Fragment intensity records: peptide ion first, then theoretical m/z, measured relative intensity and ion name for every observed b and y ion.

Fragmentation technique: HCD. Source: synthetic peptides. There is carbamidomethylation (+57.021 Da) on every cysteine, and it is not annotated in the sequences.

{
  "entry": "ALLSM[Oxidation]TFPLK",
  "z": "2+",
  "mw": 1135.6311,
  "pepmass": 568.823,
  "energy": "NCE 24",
  "peakList": {"147.113": [13, "y1"], "185.128": [60, "b2"], "260.197": [7, "y2"], "298.213": [19, "b3"], "357.250": [60, "y3"], "376.704": [2, "y6^2+"], "385.245": [7, "b4"], "420.220": [6, "y7^2+"], "476.762": [78, "y8^2+"], "504.318": [11, "y4"], "532.280": [4, "b5"], "533.304": [14, "y9^2+"], "605.366": [15, "y5"], "633.328": [2, "b6"], "752.401": [21, "y6"], "780.396": [11, "b7"], "839.433": [100, "y7"], "877.449": [3, "b8"], "952.517": [90, "y8"], "990.533": [5, "b9"]}
}

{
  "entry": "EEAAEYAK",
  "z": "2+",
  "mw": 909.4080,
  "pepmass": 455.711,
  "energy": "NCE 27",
  "peakList": {"147.113": [24, "y1"], "218.150": [29, "y2"], "259.092": [12, "b2"], "291.150": [4, "y5^2+"], "326.669": [17, "y6^2+"], "330.130": [2, "b3"], "381.213": [49, "y3"], "510.256": [68, "y4"], "581.293": [80, "y5"], "652.330": [100, "y6"], "781.373": [5, "y7"]}
}

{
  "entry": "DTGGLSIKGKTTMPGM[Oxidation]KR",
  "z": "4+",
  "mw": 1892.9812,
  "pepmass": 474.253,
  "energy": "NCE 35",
  "peakList": {"175.119": [20, "y1"], "217.082": [28, "b2"], "302.665": [60, "y5^2+"], "303.214": [3, "y2"], "331.125": [3, "b4"], "368.186": [7, "y6^2+"], "374.863": [2, "y10^3+"], "417.562": [3, "y11^3+"], "418.710": [2, "y7^2+"], "450.249": [4, "y3"], "455.256": [4, "y12^3+"], "469.233": [5, "y8^2+"], "484.267": [16, "y13^3+"], "507.271": [15, "y4"], "521.962": [8, "y14^3+"], "529.796": [5, "b11^2+"], "533.281": [4, "y9^2+"], "540.969": [18, "y15^3+"], "559.976": [63, "y16^3+"], "561.792": [14, "y10^2+"], "593.659": [5, "y17^3+"], "604.324": [100, "y5"], "625.839": [21, "y11^2+"], "682.381": [6, "y12^2+"], "725.897": [15, "y13^2+"], "735.364": [7, "y6"], "772.420": [2, "b8"], "836.412": [4, "y7"], "937.459": [2, "y8"], "1058.584": [1, "b11"]}
}

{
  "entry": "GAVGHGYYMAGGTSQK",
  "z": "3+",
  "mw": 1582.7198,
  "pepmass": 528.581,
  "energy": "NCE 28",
  "peakList": {"129.066": [5, "b2"], "147.113": [4, "y1"], "228.134": [1, "b3"], "260.640": [1, "y5^2+"], "275.171": [2, "y2"], "289.151": [1, "y6^2+"], "324.669": [11, "y7^2+"], "362.203": [7, "y3"], "390.189": [5, "y8^2+"], "403.185": [4, "b8^2+"], "463.251": [4, "y4"], "468.705": [6, "b9^2+"], "479.236": [2, "b6"], "504.224": [4, "b10^2+"], "520.273": [24, "y5"], "577.294": [100, "y6"], "642.299": [13, "b7"], "648.331": [77, "y7"], "678.804": [3, "y13^2+"], "728.338": [8, "y14^2+"], "779.372": [12, "y8"], "805.363": [52, "b8"], "936.403": [27, "b9"], "942.435": [2, "y9"], "1007.440": [2, "b10"]}
}

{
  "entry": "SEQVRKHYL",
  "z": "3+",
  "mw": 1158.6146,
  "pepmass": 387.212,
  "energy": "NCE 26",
  "peakList": {"132.102": [6, "y1"], "217.082": [21, "b2"], "295.165": [22, "y2"], "345.140": [2, "b3"], "358.714": [4, "y5^2+"], "408.248": [14, "y6^2+"], "432.224": [9, "y3"], "433.236": [7, "b7^2+"], "472.277": [100, "y7^2+"], "514.767": [11, "b8^2+"], "536.799": [79, "y8^2+"], "560.319": [2, "y4"], "716.420": [3, "y5"], "728.405": [5, "b6"], "815.489": [2, "y6"]}
}

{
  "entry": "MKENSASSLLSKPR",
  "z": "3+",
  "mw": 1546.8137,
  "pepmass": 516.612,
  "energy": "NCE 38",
  "peakList": {"175.119": [9, "y1"], "200.637": [1, "y3^2+"], "244.153": [3, "y4^2+"], "260.143": [6, "b2"], "272.172": [30, "y2"], "295.634": [1, "b5^2+"], "300.695": [8, "y5^2+"], "357.237": [2, "y6^2+"], "374.668": [1, "b7^2+"], "389.185": [6, "b3"], "400.267": [15, "y3"], "400.753": [3, "y7^2+"], "444.269": [4, "y8^2+"], "479.788": [2, "y9^2+"], "487.299": [100, "y4"], "503.228": [1, "b4"], "523.304": [3, "y10^2+"], "580.325": [3, "y11^2+"], "590.260": [3, "b5"], "600.383": [71, "y5"], "644.846": [4, "y12^2+"], "661.297": [3, "b6"], "708.894": [4, "y13^2+"], "713.467": [16, "y6"], "748.329": [2, "b7"], "800.499": [18, "y7"], "835.361": [7, "b8"], "887.531": [25, "y8"], "948.445": [3, "b9"], "958.568": [7, "y9"], "1045.600": [7, "y10"], "1159.643": [2, "y11"], "1288.686": [1, "y12"]}
}

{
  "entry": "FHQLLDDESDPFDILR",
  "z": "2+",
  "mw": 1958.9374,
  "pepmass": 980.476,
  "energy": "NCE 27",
  "peakList": {"175.119": [7, "y1"], "285.135": [100, "b2"], "288.203": [9, "y2"], "401.287": [20, "y3"], "413.193": [66, "b3"], "526.277": [31, "b4"], "639.361": [24, "b5"], "754.388": [13, "b6"], "760.435": [92, "y6"], "838.412": [3, "y14^2+"], "869.415": [11, "b7"], "875.462": [10, "y7"], "906.942": [18, "y15^2+"], "962.494": [12, "y8"], "998.458": [7, "b8"], "1085.490": [6, "b9"], "1091.537": [17, "y9"], "1200.517": [25, "b10"], "1206.564": [19, "y10"], "1321.591": [43, "y11"], "1434.675": [41, "y12"], "1444.638": [3, "b12"], "1547.759": [26, "y13"], "1559.665": [4, "b13"], "1675.817": [26, "y14"]}
}

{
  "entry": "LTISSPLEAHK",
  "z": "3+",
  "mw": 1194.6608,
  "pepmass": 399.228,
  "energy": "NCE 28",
  "peakList": {"147.113": [7, "y1"], "178.108": [1, "y3^2+"], "215.139": [69, "b2"], "242.629": [1, "y4^2+"], "284.172": [22, "y2"], "299.171": [1, "y5^2+"], "328.223": [1, "b3"], "347.698": [69, "y6^2+"], "355.209": [20, "y3"], "391.214": [32, "y7^2+"], "415.255": [1, "b4"], "434.730": [23, "y8^2+"], "484.251": [39, "y4"], "491.272": [15, "y9^2+"], "502.287": [3, "b5"], "525.285": [1, "b10^2+"], "541.796": [6, "y10^2+"], "597.336": [18, "y5"], "599.340": [2, "b6"], "694.388": [66, "y6"], "781.420": [34, "y7"], "868.452": [100, "y8"], "981.536": [1, "y9"]}
}

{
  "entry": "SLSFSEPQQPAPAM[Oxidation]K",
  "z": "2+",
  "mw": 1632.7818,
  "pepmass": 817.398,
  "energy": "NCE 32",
  "peakList": {"147.113": [6, "y1"], "201.123": [37, "b2"], "288.155": [26, "b3"], "294.148": [16, "y2"], "365.185": [4, "y3"], "435.224": [3, "b4"], "462.238": [100, "y4"], "492.253": [22, "y9^2+"], "522.256": [19, "b5"], "533.275": [7, "y5"], "600.290": [1, "y11^2+"], "630.328": [89, "y6"], "651.298": [5, "b6"], "673.824": [1, "y12^2+"], "748.351": [1, "b7"], "758.387": [5, "y7"], "876.410": [1, "b8"], "886.445": [2, "y8"], "983.498": [92, "y9"], "1004.468": [3, "b9"], "1112.541": [9, "y10"], "1172.558": [1, "b11"], "1199.573": [17, "y11"], "1346.641": [3, "y12"], "1433.673": [4, "y13"]}
}

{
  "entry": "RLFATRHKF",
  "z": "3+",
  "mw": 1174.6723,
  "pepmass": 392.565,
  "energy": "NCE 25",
  "peakList": {"166.086": [36, "y1"], "270.192": [4, "b2"], "294.181": [10, "y2"], "373.227": [18, "b6^2+"], "380.217": [2, "y6^2+"], "417.261": [6, "b3"], "431.240": [3, "y3"], "441.756": [39, "b7^2+"], "453.751": [2, "y7^2+"], "488.298": [4, "b4"], "505.804": [100, "b8^2+"], "510.293": [2, "y8^2+"], "589.346": [2, "b5"], "688.389": [4, "y5"], "745.447": [6, "b6"], "759.426": [3, "y6"], "906.494": [2, "y7"]}
}

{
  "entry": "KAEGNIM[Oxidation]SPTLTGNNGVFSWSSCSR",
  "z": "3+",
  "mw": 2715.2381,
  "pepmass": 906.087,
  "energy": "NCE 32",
  "peakList": {"175.119": [8, "y1"], "262.151": [5, "y2"], "386.203": [4, "b4"], "422.182": [4, "y3"], "509.214": [14, "y4"], "596.246": [36, "y5"], "613.330": [11, "b6"], "630.319": [3, "b12^2+"], "760.366": [14, "b7"], "782.325": [34, "y6"], "801.383": [11, "b16^2+"], "847.398": [16, "b8"], "869.357": [52, "y7"], "1016.425": [100, "y8"], "1045.498": [8, "b10"], "1115.494": [11, "y9"], "1158.582": [13, "b11"], "1172.515": [21, "y10"], "1259.630": [6, "b12"], "1286.558": [7, "y11"], "1400.601": [4, "y12"], "1457.623": [11, "y13"], "1558.670": [5, "y14"]}
}

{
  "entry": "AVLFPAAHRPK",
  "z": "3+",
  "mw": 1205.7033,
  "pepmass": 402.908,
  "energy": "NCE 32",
  "peakList": {"147.113": [1, "y1"], "171.113": [19, "b2"], "244.166": [4, "y2"], "269.166": [2, "y4^2+"], "284.197": [2, "b3"], "304.685": [5, "y5^2+"], "340.204": [9, "y6^2+"], "388.730": [100, "y7^2+"], "400.267": [4, "y3"], "462.264": [17, "y8^2+"], "518.806": [3, "y9^2+"], "537.326": [12, "y4"], "568.340": [1, "y10^2+"], "608.363": [20, "y5"], "679.400": [20, "y6"], "776.453": [40, "y7"]}
}

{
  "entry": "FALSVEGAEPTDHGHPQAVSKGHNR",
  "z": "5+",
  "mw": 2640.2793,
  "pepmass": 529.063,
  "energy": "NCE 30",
  "peakList": {"175.119": [6, "y1"], "219.113": [36, "b2"], "242.125": [3, "y4^2+"], "289.162": [1, "y2"], "332.197": [6, "b3"], "349.688": [5, "y6^2+"], "365.200": [17, "y10^3+"], "399.222": [1, "y7^2+"], "419.229": [4, "b4"], "434.741": [4, "y8^2+"], "475.580": [8, "y13^3+"], "483.242": [13, "y4"], "498.770": [2, "y9^2+"], "513.922": [8, "y14^3+"], "547.297": [41, "y10^2+"], "547.605": [13, "y15^3+"], "579.956": [100, "y16^3+"], "615.826": [5, "y11^2+"], "622.970": [4, "y17^3+"], "644.337": [9, "y12^2+"], "646.649": [4, "y18^3+"], "665.656": [33, "y19^3+"], "698.369": [10, "y6"], "704.361": [4, "b7"], "708.670": [26, "y20^3+"], "712.866": [11, "y13^2+"], "741.693": [5, "y21^3+"], "770.380": [7, "y14^2+"], "770.704": [3, "y22^3+"], "797.438": [5, "y7"], "820.904": [5, "y15^2+"], "868.475": [4, "y8"], "869.430": [30, "y16^2+"], "933.951": [3, "y17^2+"], "997.981": [3, "y19^2+"], "1093.586": [3, "y10"]}
}

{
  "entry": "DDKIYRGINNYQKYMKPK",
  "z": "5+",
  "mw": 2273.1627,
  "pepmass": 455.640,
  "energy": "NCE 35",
  "peakList": {"122.586": [3, "y2^2+"], "147.113": [100, "y1"], "231.061": [8, "b2"], "244.166": [96, "y2"], "321.175": [2, "b8^3+"], "333.686": [6, "y5^2+"], "359.156": [5, "b3"], "359.189": [34, "b9^3+"], "362.532": [8, "y8^3+"], "372.261": [19, "y3"], "396.206": [4, "b6^2+"], "397.733": [9, "y6^2+"], "424.717": [10, "b7^2+"], "461.763": [6, "y7^2+"], "472.240": [17, "b4"], "481.259": [20, "b8^2+"], "503.301": [19, "y4"], "538.280": [33, "b9^2+"], "543.294": [13, "y8^2+"], "547.296": [3, "y13^3+"], "595.302": [18, "b10^2+"], "666.364": [21, "y5"], "794.459": [6, "y6"], "1075.553": [3, "b9"]}
}